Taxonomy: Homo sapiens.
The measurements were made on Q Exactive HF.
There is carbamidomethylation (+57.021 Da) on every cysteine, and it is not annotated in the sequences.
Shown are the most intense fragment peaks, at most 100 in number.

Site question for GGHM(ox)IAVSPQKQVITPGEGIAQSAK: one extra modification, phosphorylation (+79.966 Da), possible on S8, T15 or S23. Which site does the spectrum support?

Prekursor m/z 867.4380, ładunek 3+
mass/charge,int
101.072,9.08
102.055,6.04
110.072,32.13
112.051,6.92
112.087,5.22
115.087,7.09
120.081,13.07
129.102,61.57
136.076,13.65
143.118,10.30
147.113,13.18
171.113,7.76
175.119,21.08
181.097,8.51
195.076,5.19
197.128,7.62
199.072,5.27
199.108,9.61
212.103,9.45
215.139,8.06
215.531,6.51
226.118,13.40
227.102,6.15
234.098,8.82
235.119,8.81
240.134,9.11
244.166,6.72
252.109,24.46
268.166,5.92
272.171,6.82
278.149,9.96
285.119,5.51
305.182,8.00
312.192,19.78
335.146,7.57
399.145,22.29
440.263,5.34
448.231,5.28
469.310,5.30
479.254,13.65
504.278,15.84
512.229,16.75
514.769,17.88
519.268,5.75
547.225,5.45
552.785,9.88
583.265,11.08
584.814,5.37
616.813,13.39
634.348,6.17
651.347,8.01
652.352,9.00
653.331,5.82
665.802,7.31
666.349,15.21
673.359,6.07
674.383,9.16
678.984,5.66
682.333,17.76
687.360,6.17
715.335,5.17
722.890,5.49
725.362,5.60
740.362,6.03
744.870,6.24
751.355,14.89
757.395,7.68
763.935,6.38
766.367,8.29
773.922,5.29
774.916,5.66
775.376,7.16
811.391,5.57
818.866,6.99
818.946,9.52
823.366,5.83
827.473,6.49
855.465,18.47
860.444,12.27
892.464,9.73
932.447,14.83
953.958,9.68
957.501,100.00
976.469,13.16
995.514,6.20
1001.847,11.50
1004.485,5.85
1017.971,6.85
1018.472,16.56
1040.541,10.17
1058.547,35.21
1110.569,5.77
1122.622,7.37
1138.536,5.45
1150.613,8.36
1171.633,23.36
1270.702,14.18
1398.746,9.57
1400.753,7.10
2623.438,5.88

The modification sits at S8, so the peptide is GGHM(ox)IAVS(ph)PQKQVITPGEGIAQSAK. Looking at y11 at 1058.547, y12 at 1171.633 and y13 at 1270.702, the match is with S8, not with T15. Fits S8, not S23: y10 at 957.501, y11 at 1058.547 and y12 at 1171.633.

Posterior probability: 0.99
Matched peaks: y10 = 957.50, y1-H2O = 129.10, y11 = 1058.55, immonium H = 110.07, b3 = 252.11, y12 = 1171.63, b4 = 399.15, int. ITP = 312.19, b7 = 682.33, b5 = 512.23, y5 = 504.28, b13-H3PO4++ = 666.35, b8-H3PO4 = 751.36, y13 = 1270.70, y10++ = 479.25, int. PQ = 226.12, b12-H3PO4++ = 616.81, y1 = 147.11, b10-H3PO4 = 976.47, y9 = 860.44, b6 = 583.27, int. AV-CO = 143.12, y11-H2O = 1040.54, b11-H3PO4++ = 552.79, int. TP = 199.11, y7 = 674.38, immonium Q = 101.07, b3-H2O = 234.10, int. TP-H2O = 181.10, int. IT = 215.14, y3 = 305.18, int. AV = 171.11, int. IT-H2O = 197.13, b4-CH4SO = 335.15, b12++ = 665.80, y15++ = 763.94, immonium E = 102.06, b6-CH4SO = 519.27, b14-H3PO4++ = 722.89, b11-CH4SO = 1138.54, int. KQVI = 469.31, b5-CH4SO = 448.23, b13++ = 715.34